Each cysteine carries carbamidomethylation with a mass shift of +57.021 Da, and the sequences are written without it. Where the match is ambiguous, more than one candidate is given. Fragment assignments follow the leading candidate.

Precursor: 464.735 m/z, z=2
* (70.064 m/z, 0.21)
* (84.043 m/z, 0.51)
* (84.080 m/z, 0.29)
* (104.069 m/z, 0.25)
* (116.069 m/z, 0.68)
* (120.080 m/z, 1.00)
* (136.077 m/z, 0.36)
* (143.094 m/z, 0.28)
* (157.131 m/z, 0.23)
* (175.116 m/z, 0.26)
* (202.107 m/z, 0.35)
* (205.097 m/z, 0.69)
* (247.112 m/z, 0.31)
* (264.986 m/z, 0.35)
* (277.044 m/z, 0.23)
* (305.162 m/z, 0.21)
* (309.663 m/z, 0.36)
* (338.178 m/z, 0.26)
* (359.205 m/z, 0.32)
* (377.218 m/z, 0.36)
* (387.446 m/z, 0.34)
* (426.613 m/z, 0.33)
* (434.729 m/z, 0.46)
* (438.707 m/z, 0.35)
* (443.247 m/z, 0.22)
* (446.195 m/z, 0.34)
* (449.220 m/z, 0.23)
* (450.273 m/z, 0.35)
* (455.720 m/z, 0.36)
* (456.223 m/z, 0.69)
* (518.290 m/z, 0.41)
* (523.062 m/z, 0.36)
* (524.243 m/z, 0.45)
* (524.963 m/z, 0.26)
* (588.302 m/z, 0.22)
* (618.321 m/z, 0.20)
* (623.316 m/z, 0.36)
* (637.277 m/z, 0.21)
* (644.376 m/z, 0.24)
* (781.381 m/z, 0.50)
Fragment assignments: [(175.116, "y1"), (338.178, "y2"), (524.243, "y4"), (623.316, "y5"), (781.381, "y7"), (205.097, "b2"), (449.220, "y3-H2O"), (455.720, "precursor-H2O 2+"), (456.223, "precursor-NH3 2+"), (84.043, "imm(E-H2O)"), (120.080, "imm(F)"), (136.077, "imm(Y)")]
Call: FGTVGEYR (confidence 90%)
Modified residues: none
Elemental formula: C42H61N11O13
Calculated monoisotopic mass: 927.4450 Da
Backbone bonds with an ion: 6 of 7
Taxon: Haloferax mediterranei
Order not shown by the fragments: G5-E6

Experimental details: Species sampled: Haloferax mediterranei ATCC 33500. Recorded for this sample: strain: R-4 (ATCC 33500); material: membrane fraction (detergent micelles); genotype: wild type; treatment: anaerobic with 50 mM nitrate (denitrifying); time: 6 days anaerobic incubation; medium: 20% salt water with 0.5% yeast extract; extract: Triton X-100 solubilised membrane proteins; method: reversed-phase peptide LC, positive ESI QTOF, Auto MS/MS. Peptides were produced with trypsin as the protease. For these spectra the fragmentation method was CID.